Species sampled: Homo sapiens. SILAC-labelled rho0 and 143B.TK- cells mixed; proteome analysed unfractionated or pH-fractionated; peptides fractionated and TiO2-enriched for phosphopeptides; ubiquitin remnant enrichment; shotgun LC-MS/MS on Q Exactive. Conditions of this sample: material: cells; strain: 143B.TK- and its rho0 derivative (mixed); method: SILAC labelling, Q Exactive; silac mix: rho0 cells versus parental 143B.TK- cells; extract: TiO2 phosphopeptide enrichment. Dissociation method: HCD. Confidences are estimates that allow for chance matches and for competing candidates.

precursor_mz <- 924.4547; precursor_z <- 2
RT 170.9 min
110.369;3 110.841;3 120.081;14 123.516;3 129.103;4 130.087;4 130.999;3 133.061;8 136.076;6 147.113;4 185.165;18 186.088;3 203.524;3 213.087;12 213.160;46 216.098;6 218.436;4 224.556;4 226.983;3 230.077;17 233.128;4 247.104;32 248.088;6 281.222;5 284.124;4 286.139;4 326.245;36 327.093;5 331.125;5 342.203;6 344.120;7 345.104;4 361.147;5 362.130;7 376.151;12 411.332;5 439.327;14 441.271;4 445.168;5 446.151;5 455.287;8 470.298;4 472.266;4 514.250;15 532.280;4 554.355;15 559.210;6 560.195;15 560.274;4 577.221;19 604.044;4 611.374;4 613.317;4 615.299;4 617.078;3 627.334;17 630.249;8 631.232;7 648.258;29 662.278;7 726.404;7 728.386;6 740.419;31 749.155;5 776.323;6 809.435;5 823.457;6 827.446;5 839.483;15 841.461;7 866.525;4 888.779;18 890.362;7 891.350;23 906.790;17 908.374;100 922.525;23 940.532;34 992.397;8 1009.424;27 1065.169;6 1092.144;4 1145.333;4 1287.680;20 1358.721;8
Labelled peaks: y1 = 133.061, imm Y = 136.076, a2 = 185.165, internal-AN = 186.088, b2 = 213.160, internal-NT = 216.098, y2-NH3 = 230.077, y2 = 247.104, internal-LDG = 286.139, b3 = 326.245, internal-NTN(+0.98) = 331.125, internal-LLD = 342.203, y3-H2O = 344.120, y3-NH3 = 345.104, y3 = 362.130, a4 = 411.332, b4 = 439.327, y4-H2O = 445.168, y4-NH3 = 446.151, internal-LLLD = 455.287, b5 = 554.355, y5-H2O = 559.210, y5-NH3 = 560.195, y5 = 577.221, b6 = 611.374, y6-H2O = 630.249, y6-NH3 = 631.232, y6 = 648.258, internal-PYANTN(+0.98) = 662.278, b7 = 740.419, b8 = 839.483, y8-H2O = 890.362, y8-NH3 = 891.350, y8 = 908.374, b9-H2O = 922.525, b9 = 940.532, y9-NH3 = 992.397, y9 = 1009.424
Likeliest peptide: VLLLDGEVTPYANTN(+0.98)NN - 0.75 or VLLLDGEVTPYANTNN(+0.98)N - 0.15 or VLLLDGEVTPYAN(+0.98)TNNN - 0.05
Localization is not certain.
Source protein: Plasma membrane calcium-transporting ATPase 4 (ATP2B4, P23634) | Protein positions: 1202-1218